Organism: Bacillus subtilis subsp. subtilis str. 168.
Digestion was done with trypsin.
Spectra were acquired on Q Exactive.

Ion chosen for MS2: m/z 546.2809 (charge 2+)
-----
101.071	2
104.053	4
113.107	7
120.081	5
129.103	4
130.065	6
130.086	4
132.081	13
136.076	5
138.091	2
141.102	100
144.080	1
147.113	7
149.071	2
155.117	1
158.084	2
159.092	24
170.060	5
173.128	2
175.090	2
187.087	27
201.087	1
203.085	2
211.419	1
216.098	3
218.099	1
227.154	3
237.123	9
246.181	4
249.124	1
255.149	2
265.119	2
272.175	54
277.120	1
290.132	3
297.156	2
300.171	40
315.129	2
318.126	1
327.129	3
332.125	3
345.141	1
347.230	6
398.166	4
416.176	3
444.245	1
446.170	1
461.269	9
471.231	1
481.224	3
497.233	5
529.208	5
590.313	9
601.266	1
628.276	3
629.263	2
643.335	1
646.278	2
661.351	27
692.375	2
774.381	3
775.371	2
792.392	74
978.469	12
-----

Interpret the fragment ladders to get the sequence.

Taking the precursor at m/z 546.2809 with its charge of 2+, we get a neutral mass of 1090.547 Da.

Take water plus a proton (19.018) as the start and read the y series from the C-terminus:
y1 147.113: +128.095 = K
y2 246.181: +99.068 = V
y3 347.230: +101.049 = T
y4 461.269: +114.039 = N
y5 590.313: +129.044 = E
y6 661.351: +71.038 = A
y7 792.392: +131.041 = M
y8 978.469: +186.077 = W
Subtracting the last y ion from MH+: 113.09 = L/I

LWMAENTVK, calculated mass 1090.548 Da, is the peptide that was matched. Caveat: nothing in these steps tells L from I.

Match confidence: 0.99
Interpreted peaks:
m/z 104.05: immonium M
m/z 129.10: y1-H2O
m/z 130.09: y1-NH3
m/z 147.11: y1
m/z 159.09: immonium W
m/z 175.09: internal MA-CO
m/z 201.09: internal AE
m/z 203.09: internal MA
m/z 216.10: internal NT
m/z 246.18: y2
m/z 272.18: a2
m/z 290.13: internal WM-CO
m/z 300.17: b2
m/z 315.13: internal AEN
m/z 318.13: internal WM
m/z 327.13: internal ENT-H2O
m/z 332.13: internal MAE
m/z 345.14: internal ENT
m/z 347.23: y3
m/z 416.18: internal AENT
m/z 444.25: y4-NH3
m/z 446.17: internal MAEN
m/z 461.27: y4
m/z 481.22: y8-NH3++
m/z 590.31: y5
m/z 643.34: y6-H2O
m/z 661.35: y6
m/z 774.38: y7-H2O
m/z 775.37: y7-NH3
m/z 792.39: y7
m/z 978.47: y8